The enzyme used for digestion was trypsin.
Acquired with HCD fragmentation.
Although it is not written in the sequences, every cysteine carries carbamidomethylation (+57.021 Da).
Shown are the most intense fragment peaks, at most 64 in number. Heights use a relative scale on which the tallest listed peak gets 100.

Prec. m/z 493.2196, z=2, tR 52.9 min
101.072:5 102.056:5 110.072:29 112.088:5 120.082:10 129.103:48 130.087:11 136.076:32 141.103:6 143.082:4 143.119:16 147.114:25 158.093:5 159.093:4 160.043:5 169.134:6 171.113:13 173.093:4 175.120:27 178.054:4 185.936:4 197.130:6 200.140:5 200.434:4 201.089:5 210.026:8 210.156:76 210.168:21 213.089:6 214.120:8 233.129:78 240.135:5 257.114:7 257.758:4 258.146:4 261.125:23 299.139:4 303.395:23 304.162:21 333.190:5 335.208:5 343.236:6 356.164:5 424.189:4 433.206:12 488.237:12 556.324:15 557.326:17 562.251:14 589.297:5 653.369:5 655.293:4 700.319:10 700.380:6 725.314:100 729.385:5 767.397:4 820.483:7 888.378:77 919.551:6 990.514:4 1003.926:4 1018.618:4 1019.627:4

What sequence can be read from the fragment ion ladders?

For the precursor at m/z 493.2196 in charge state 2+, the neutral mass is 984.425 Da.

With water plus a proton (19.018) as the starting point, the y ladder from the C-terminus reads:
y1 175.120: +156.102 = R
y2 304.162: +129.042 = E
y3 433.206: +129.044 = E
y4 562.251: +129.045 = E
y5 725.314: +163.063 = Y
y6 888.378: +163.064 = Y
From the end of the y ladder to the whole peptide (MH+): 97.05 = P

b-ion series, N-terminus onward, starting at 1.007 (a proton):
b2 261.125: +260.118 = perhaps L/I + M(+15.99), or P + Y (order unknown)
b3 424.189: +163.064 = Y

Sequence matched: PYYEEER (theoretical mass 984.419 Da).

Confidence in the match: 99%
Labelled peaks: imm E (102.06) | imm R-NH3 (112.09) | imm Y (136.08) | y1-NH3 (158.09) | y1 (175.12) | a2 (233.13) | b2 (261.13) | y2 (304.16) | b3 (424.19) | y3 (433.21) | y4 (562.25) | y5 (725.31) | y6 (888.38)